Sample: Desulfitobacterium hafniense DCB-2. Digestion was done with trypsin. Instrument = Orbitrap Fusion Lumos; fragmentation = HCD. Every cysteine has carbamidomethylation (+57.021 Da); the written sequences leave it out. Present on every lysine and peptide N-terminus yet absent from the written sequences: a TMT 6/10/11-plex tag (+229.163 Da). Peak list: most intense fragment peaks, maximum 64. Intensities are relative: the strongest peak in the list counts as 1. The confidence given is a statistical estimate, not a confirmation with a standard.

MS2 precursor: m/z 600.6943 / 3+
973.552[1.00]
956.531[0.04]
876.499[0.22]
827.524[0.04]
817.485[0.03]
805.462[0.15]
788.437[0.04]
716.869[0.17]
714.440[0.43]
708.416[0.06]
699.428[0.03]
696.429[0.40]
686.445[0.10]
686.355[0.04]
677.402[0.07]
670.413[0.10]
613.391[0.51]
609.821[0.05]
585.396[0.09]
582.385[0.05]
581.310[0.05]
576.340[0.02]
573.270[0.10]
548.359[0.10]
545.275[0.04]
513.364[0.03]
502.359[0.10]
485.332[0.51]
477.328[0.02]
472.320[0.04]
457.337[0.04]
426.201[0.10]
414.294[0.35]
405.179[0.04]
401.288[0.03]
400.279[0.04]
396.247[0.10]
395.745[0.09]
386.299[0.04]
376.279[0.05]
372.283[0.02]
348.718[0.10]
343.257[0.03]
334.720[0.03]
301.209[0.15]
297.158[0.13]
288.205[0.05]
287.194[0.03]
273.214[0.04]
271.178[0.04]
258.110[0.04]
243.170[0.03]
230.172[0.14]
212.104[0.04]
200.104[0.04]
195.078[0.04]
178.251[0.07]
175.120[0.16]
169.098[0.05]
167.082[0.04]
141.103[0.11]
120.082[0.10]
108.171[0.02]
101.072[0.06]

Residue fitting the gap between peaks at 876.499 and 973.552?
Subtraction gives 97.053, which matches the residue mass of proline (P) (97.053).

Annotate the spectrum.
y1 175.120
y2 288.205
y3 401.288
y4 548.359
y5 677.402
y6 805.462
y7 876.499
y8 973.552
b1 301.209
b2 414.294
b3 485.332
b4 613.391
b5 714.440
b6 827.524
y2-NH3 271.178
y6-NH3 788.437
y8-NH3 956.531
b5-H2O 696.429
a1 273.214
a2 386.299
a3 457.337
a4 585.396
a5 686.445
int PA-CO 141.103
int PA 169.098
int AQ 200.104
int QE 258.110
int PAQ 297.158
int QEF 405.179
int PAQE 426.201
int PAQEF 573.270
int PAQEFI 686.355
immonium Q 101.072
immonium F 120.082
cleaved tag 230.172

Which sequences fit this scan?
ALAQTIPAQEFIIR
Certainty: 99%

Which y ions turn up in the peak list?
y1, y2, y3, y4, y5, y6, y7 and y8.

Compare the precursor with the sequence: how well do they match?
Error in ppm: +5.7 (calculated m/z 600.6909).

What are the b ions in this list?
b1, b2, b3, b4, b5 and b6.